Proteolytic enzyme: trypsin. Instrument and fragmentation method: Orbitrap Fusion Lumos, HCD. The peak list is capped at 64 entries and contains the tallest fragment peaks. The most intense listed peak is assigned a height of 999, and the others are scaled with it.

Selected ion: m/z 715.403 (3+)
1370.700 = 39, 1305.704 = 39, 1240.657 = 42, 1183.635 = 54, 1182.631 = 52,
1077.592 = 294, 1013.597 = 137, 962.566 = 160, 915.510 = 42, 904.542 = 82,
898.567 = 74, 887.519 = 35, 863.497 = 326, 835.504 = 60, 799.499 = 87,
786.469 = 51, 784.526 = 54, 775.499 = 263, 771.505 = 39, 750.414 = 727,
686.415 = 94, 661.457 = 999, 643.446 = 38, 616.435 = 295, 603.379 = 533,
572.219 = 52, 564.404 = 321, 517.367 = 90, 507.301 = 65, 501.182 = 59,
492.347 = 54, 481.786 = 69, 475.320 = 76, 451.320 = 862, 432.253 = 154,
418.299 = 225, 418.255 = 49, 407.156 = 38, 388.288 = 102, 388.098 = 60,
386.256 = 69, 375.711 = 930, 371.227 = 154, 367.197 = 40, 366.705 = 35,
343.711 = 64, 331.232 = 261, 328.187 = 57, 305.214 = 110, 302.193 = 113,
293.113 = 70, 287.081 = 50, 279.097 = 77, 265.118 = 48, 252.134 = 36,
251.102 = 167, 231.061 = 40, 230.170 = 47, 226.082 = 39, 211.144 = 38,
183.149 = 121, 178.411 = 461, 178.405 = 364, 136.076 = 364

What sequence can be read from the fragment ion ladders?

Neutral mass 2143.187 Da (precursor m/z 715.403, 3+).

In the y series, reading runs from the C-terminus and begins at water plus a proton (19.018):
y1 451.320: +432.302 = K(+304.21)
y2 564.404: +113.084 = L/I
y3 661.457: +97.053 = P
y4 775.499: +114.042 = N
y5 904.542: +129.043 = E
y7 1182.631: +278.089 = a gap that may be D + Y, or F + M, or M + M(+15.99) (this step gives no order)
Last y ion to MH+: 961.56 = a gap that this step does not resolve

b ladder from the N-terminus, baseline proton = 1.007:
b1 418.299: +417.292 = L/I with the terminal +304.21
b2 475.320: +57.021 = G
b3 603.379: +128.059 = Q
b4 750.414: +147.035 = M(+15.99)
b5 863.497: +113.083 = L/I
b6 962.566: +99.069 = V
b7 1077.592: +115.026 = D
b8 1240.657: +163.065 = Y

The matching peptide is (tmtpro)-LGQM(ox)IVDYENPLK(tmtpro); 2143.184 Da is its calculated mass. The ladders do not distinguish L from I.

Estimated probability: 0.99
Interpreted peaks: [(451.320, "y1"), (564.404, "y2"), (661.457, "y3"), (331.232, "y3++"), (775.499, "y4"), (904.542, "y5"), (1182.631, "y7"), (418.299, "b1"), (475.320, "b2"), (603.379, "b3"), (750.414, "b4"), (863.497, "b5"), (962.566, "b6"), (1077.592, "b7"), (1240.657, "b8"), (643.446, "y3-H2O"), (887.519, "y5-NH3"), (686.415, "b4-CH4SO"), (799.499, "b5-CH4SO"), (898.567, "b6-CH4SO"), (1013.597, "b7-CH4SO"), (1305.704, "b9-CH4SO"), (835.504, "a5"), (183.149, "int(PL-CO)"), (211.144, "int(PL)"), (251.102, "int(DY-CO)"), (265.118, "int(YE-CO)"), (279.097, "int(DY)"), (293.113, "int(YE)"), (328.187, "int(IVD)"), (407.156, "int(YEN)"), (136.076, "Y immonium"), (305.214, "cleaved tag"), (1183.635, "y7 M+1")]